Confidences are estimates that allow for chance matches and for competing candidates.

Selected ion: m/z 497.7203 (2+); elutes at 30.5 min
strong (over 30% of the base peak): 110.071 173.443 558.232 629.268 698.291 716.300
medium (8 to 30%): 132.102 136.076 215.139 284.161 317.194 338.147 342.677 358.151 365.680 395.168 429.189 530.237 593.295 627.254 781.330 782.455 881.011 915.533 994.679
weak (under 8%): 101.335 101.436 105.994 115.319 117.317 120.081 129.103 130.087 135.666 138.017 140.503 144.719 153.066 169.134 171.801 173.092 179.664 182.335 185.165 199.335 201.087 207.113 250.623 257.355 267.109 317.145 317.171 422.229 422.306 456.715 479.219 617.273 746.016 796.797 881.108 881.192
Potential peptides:
- AEHGYASM(ox)L [very strong, 99%]
Modifications: oxidation on M8; Explained intensity: 57%; Observed mass: 993.426 Da
Fragment ions: 698.29 is b7-H2O, 558.23 is b5, 716.30 is b7, 629.27 is b6, 110.07 is imm H, 395.17 is b4, 338.15 is b3, 530.24 is a5, 132.10 is y1, 358.15 is int HGY, 136.08 is imm Y, 215.14 is y2-CH4SO, 593.30 is y6-CH4SO, 429.19 is int HGYA, 267.11 is int EH, 173.09 is a2, 201.09 is b2

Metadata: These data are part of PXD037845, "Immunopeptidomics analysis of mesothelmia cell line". The sample originates from Homo sapiens. Proteolytic digestion was not part of the sample preparation. Data were collected on Orbitrap Fusion.